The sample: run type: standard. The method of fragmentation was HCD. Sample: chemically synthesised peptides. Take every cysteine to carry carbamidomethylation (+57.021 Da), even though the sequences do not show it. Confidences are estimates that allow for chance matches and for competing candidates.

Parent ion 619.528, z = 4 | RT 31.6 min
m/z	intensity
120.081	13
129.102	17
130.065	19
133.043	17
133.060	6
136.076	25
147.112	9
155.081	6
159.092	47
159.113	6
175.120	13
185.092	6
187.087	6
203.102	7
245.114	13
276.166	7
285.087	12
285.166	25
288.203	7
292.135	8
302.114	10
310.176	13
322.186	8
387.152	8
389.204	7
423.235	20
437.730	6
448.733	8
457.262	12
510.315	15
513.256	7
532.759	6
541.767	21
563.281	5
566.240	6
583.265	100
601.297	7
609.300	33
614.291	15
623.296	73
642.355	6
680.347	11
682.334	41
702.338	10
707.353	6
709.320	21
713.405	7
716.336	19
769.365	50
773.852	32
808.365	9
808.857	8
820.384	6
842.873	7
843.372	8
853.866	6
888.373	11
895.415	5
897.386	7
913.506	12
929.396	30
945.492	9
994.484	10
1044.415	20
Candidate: RQPKPSSDEGYWDCSVCTFR [high, 99%]
Modified residues: only the fixed ones
Calculated monoisotopic mass: 2474.0743 Da
Share of listed intensity explained: 67%
Cleavages seen: 14 of 19
Neutral mass: 2474.083 Da
Residues the ladder does not order: R1-Q2, P3-K4, P5-D8
What each peak is:
imm(F) 120.081
imm(C(cam)) 133.043
imm(Y) 136.076
imm(W) 159.092
y1 175.120
int. PS 185.092
b2 285.166
y4++ 292.135
int. WD 302.114
y2 322.186
int. PSSD 387.152
y3 423.235
b8++ 448.733
b4 510.315
b9++ 513.256
b10-H2O++ 532.759
b10++ 541.767
y4-NH3 566.240
y4 583.265
b11-H2O++ 614.291
b11++ 623.296
y5 682.334
b12++ 716.336
y6 769.365
b13++ 773.852
b14++ 853.866
b15-H2O++ 888.373
b15++ 897.386
y7 929.396
y8 1044.415